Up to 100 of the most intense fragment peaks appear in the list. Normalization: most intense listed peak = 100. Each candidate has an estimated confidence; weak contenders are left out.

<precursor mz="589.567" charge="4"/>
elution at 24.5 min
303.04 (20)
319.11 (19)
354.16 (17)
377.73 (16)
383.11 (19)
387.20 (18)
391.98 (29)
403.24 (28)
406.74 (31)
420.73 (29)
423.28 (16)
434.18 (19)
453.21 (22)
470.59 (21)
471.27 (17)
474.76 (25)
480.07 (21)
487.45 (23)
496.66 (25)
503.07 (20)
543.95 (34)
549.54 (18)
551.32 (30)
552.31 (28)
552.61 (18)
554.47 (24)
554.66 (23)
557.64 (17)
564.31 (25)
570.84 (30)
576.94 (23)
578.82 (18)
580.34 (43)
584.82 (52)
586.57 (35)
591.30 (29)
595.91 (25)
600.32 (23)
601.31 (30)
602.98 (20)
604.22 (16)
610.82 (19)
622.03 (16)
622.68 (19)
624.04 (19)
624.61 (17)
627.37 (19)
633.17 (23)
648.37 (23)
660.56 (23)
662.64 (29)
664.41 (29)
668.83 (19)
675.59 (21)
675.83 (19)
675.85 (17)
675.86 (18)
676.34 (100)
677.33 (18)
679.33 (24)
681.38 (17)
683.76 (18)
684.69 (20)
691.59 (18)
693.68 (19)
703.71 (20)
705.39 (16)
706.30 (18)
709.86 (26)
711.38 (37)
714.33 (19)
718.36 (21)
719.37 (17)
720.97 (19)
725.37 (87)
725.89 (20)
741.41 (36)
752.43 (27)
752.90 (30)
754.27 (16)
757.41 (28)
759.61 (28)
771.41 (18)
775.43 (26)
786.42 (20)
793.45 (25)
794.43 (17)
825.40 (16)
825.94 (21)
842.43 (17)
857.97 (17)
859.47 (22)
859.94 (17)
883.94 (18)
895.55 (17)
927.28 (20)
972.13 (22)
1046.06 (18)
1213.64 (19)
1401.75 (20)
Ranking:
1) KTQDPAKAPNSPDVLEIEFKK: 90%
Modified residues: none
Calculated monoisotopic mass: 2354.2482 Da
Cleavages seen: 7 of 20
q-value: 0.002
Protein: Argininosuccinate synthase (Ass1, P16460)
Protein positions: 209-229
Species: Mus musculus
Labelled peaks: 725.37 -> b14++, 551.32 -> y4, 420.73 -> b8++, 664.41 -> y5, 552.31 -> y9-NH3++, 775.43 -> y6-H2O, 793.45 -> y6, 1401.75 -> y12-NH3, 675.83 -> b13++, 857.97 -> y15++

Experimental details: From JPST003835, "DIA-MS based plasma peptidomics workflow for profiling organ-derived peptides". Sample source (organism): Mus musculus. Sample details: material: liver; extract: endogenous peptide extract. The analysis was done without digesting the sample with a protease. The instrument used was timsTOF HT.